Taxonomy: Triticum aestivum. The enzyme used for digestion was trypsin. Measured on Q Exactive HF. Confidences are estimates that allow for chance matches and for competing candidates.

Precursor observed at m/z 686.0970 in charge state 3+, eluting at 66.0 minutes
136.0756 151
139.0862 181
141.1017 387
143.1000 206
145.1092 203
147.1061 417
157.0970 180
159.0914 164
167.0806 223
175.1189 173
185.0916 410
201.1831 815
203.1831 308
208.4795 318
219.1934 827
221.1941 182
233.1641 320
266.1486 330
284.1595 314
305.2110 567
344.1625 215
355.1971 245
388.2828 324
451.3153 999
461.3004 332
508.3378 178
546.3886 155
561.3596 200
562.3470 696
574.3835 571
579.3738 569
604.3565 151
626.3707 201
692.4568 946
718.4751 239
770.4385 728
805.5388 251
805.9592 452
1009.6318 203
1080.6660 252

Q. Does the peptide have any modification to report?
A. Yes, the peptide bears an iTRAQ 8-plex tag on K3 and an iTRAQ 8-plex tag on K13.

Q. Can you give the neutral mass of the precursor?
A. The expression (m/z − 1.00728) × 3 evaluates to 2055.269 Da.

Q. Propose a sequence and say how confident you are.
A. FLK(itraq8)PSVAGFLLQK(itraq8) (confidence 99%)

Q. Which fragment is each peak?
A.
mz,ion
233.16,a2
266.15,internal PSV-H2O
284.16,internal PSV
305.21,tag ion
355.20,internal PSVA
451.32,y1
561.36,y2-H2O
562.35,y2-NH3
579.37,y2
626.37,b9²⁺
692.46,y3
805.54,y4
1009.63,y6
1080.67,y7

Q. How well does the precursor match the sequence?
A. Theoretical m/z 686.0975; mass error -0.7 ppm.

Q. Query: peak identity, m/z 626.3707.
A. The ion b9²⁺ gives the peak at m/z 626.3707; it corresponds to the first 9 residues (FLKPSVAGF), charge 2+.